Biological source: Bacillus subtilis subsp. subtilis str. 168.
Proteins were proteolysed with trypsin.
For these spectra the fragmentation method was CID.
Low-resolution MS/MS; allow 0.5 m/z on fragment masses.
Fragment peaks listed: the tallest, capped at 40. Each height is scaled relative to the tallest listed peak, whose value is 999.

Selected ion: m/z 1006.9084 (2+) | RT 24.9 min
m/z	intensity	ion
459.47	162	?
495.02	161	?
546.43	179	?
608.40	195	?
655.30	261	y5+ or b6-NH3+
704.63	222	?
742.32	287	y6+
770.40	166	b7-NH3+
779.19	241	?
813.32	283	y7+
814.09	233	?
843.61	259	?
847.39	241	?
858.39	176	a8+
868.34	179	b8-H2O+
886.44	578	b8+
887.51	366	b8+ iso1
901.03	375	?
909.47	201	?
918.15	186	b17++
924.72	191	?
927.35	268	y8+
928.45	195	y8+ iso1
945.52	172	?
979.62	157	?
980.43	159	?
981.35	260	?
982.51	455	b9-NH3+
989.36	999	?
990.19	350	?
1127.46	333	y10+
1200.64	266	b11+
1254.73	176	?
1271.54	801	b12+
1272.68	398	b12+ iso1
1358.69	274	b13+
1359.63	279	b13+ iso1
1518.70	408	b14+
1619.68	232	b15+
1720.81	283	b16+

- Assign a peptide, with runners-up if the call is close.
  1. YDAANHDVISNASC(cam)TTNC(cam) [almost certain]